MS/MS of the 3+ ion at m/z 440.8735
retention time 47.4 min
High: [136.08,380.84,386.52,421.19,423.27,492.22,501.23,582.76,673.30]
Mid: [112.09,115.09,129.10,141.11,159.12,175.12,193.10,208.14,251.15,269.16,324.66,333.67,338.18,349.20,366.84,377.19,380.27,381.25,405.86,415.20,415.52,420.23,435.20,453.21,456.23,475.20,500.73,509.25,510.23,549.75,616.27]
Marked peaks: R-17 immonium 112.09 | Y immonium 136.08 | b_5^2 324.66 | y_2 338.18 | a_3 349.20 | b_3 377.19 | y_6^2 415.20 | prec-17^3 435.20 | y_3 453.21 | b_4-17 475.20 | b_4 492.22 | y_9^2 582.76 | y_4 616.27 | y_5 673.30
Rank 1: RGYDRGYDRY (almost certain)
Monoisotopic mass: 1319.6007 Da; Explained intensity: 40%; Bonds covered: 7 of 9; Protein match: Transformer-2 protein homolog alpha (TRA2A, Q13595); Taxon: Homo sapiens

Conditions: Organism: Homo sapiens. The sample: material: peripheral blood mononuclear cells; clinical group: acute myeloid leukemia; extract: HLA-bound peptides (immunoprecipitation). The peptides were analyzed without enzymatic digestion. MS2 fragmentation method: HCD.